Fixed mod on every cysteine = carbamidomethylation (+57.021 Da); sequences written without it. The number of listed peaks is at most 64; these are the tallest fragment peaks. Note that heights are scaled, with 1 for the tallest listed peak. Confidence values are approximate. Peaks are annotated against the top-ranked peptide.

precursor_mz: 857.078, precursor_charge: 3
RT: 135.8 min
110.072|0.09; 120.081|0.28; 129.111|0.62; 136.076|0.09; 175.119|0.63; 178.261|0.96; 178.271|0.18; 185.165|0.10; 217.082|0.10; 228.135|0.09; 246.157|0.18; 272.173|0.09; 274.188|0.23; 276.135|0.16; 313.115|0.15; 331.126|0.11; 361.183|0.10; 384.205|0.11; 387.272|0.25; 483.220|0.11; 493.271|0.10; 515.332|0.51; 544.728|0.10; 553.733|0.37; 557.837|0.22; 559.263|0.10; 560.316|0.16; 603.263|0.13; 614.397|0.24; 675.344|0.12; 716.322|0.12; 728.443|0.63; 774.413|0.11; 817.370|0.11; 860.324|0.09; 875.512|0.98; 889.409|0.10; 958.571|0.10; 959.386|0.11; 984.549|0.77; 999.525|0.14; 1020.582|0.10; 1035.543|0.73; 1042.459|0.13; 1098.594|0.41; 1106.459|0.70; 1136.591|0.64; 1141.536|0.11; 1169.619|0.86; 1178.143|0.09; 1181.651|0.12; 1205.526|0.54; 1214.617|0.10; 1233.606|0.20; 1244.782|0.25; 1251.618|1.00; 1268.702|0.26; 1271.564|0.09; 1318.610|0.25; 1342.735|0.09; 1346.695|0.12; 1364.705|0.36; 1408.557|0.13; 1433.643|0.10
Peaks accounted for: y(1)+ at 175.12; y(2)+ at 274.19; y(3)+ at 387.27; y(4)+ at 515.33; y(5)+ at 614.40; y(6)+ at 728.44; y(7)+ at 875.51; y(8)+ at 1035.54; y(9)+ at 1136.59; y(10)+ at 1251.62; y(11)+ at 1364.71; b(3)+ at 384.21; b(6)+ at 716.32; b(7)+ at 817.37; b(10)+ at 1106.46; b(10)++ at 553.73; b(11)+ at 1205.53; b(11)++ at 603.26; b(12)+ at 1318.61; b(13)+ at 1433.64; y(10)-H2O+ at 1233.61; y(11)-H2O+ at 1346.70; b(10)-CH4SO+ at 1042.46; b(10)-H2O++ at 544.73; b(11)-CH4SO+ at 1141.54; internal DT at 217.08; internal VQ at 228.14; imm(H) at 110.07; imm(F) at 120.08
Top hit: FVHQGM(+15.99)TSSDVLDTCFNVQLVR
ID confidence: confident, 99%
Modified residues: oxidation on M6; Molecular formula: C110H173N31O36S2; Backbone bonds with an ion: 15 of 21; Species: Rhizobium etli

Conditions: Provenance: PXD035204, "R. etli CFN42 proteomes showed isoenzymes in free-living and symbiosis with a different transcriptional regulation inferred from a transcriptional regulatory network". The sample is from Rhizobium etli CFN 42. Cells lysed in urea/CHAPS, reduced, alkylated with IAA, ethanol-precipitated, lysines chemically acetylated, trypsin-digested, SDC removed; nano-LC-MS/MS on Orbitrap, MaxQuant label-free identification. Experimental condition: strain: CFN42; material: free-living cells; setting: free-living culture; time: 6 h growth; medium: minimal medium with ammonium chloride and succinate. Digestion enzyme: trypsin. MS instrument: LTQ | fragmentation: HCD.